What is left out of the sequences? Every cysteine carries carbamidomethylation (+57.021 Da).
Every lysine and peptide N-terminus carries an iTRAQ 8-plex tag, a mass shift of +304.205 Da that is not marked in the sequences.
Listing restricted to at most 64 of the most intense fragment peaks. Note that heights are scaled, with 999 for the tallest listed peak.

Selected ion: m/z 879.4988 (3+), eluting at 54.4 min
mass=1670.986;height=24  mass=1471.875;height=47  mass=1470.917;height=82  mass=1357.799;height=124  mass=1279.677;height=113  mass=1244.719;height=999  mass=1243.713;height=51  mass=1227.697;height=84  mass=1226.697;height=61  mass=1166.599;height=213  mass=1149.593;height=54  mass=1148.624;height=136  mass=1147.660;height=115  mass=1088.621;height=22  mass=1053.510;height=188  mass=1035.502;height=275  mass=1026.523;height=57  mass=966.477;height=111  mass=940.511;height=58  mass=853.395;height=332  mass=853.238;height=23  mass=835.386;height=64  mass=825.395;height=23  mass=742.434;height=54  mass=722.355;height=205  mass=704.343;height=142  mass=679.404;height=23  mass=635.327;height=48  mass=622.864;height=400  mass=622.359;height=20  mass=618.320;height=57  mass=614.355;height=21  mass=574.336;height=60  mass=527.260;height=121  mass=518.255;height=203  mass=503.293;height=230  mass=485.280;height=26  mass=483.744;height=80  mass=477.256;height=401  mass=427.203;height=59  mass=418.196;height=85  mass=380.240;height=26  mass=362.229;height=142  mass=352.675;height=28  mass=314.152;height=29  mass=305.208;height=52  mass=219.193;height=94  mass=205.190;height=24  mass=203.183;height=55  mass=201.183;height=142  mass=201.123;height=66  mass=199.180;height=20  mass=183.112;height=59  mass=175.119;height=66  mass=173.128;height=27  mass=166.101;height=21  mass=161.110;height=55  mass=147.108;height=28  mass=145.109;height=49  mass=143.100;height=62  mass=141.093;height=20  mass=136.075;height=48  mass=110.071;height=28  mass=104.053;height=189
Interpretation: GN(deam)GTSMISLIIPPKDQISR
Assignment confidence: 0.99
Alternatives: nothing close
Modified residues: deamidation on N2 | Calculated monoisotopic mass: 2635.4828 Da | Precursor mass error: -3.1 ppm | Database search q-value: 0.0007 | Precursor neutral mass: 2635.475 Da
Peaks accounted for:
mz,ion
175.119,y1+
503.293,y4+
618.320,y5+
1147.660,y7+
574.336,y7++
1244.719,y8+
622.864,y8++
1357.799,y9+
679.404,y9++
1670.986,y12+
362.229,b1+
477.256,b2+
635.327,b4+
722.355,b5+
853.395,b6+
966.477,b7+
1053.510,b8+
1166.599,b9+
1279.677,b10+
485.280,y4-H2O+
1226.697,y8-H2O+
1227.697,y8-NH3+
614.355,y8-NH3++
704.343,b5-H2O+
835.386,b6-H2O+
1035.502,b8-H2O+
825.395,a6+
173.128,IS-CO internal
183.112,IS-H2O internal
201.123,IS internal
742.434,PPKD internal
104.053,immonium M
305.208,tag ion

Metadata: Enzyme: trypsin. The measurements were made on Q Exactive.